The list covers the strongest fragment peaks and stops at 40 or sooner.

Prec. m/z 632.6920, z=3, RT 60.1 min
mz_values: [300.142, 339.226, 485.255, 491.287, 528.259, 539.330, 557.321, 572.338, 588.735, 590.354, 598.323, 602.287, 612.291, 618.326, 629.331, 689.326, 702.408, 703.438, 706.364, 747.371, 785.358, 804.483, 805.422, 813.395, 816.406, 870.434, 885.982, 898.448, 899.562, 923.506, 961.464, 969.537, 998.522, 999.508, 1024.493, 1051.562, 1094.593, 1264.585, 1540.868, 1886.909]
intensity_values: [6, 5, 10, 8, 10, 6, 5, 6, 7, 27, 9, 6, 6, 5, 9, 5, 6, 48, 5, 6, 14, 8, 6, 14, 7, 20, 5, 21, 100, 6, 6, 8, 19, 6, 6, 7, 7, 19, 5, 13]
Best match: AGHFDKEIVPVLVSTRK
Probability correct: 0.90
Modifications: none
Elemental formula: C86H142N24O24
Precursor error: -4.6 ppm
Explained intensity: 50%
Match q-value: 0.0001
Protein's organism: Homo sapiens
Fragment assignments: y4 at 491.287, y5 +V at 590.354, y6 +L at 703.438, y8 +PV at 899.562, b7 at 785.358, b8 +I at 898.448, y5-18 at 572.338, a8 at 870.434

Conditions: This one is from Homo sapiens. Sample conditions: material: esophageal biopsy. Proteolytic enzyme: trypsin. Which instrument? timsTOF Pro 2.